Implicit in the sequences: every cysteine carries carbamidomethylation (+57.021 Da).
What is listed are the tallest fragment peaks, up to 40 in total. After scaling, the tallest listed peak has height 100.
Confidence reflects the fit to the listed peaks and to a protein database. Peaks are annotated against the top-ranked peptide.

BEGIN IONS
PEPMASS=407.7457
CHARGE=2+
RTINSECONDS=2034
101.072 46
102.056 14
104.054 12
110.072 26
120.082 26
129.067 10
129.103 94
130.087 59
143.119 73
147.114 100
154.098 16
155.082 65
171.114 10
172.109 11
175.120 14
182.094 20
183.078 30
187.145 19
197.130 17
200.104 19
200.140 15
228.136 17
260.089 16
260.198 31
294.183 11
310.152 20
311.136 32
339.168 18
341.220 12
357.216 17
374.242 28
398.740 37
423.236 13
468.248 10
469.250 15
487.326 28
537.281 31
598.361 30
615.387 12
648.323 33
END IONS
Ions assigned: 147.114 (y1) | 129.103 (y1-18) | 130.087 (y1-17) | 101.072 (a1) | 398.740 (precursor-18^2) | 311.136 (b3-17) | 260.198 (y2) | 537.281 (b5-18) | 598.361 (y5-17) | 183.078 (b2-17) | 374.242 (y3) | 487.326 (y4) | 182.094 (b2-18) | 310.152 (b3-18) | 200.104 (b2) | 228.136 (int. LN) | 357.216 (y3-17) | 200.140 (int. LN-28) | 423.236 (b4-18) | 615.387 (y5) | 341.220 (int. LNL) | 172.109 (a2)
Sequence: QAQLNLK
How sure: likely, 65%
Not ruled out: QAQINLK [unlikely, 35%]

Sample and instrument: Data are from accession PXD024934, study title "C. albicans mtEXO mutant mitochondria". The biological source of the sample is Candida albicans. The sample: material: isolated mitochondria; extract: FASP trypsin digest. Digestion of the proteins employed trypsin. Measured on LTQ Orbitrap Elite (HCD).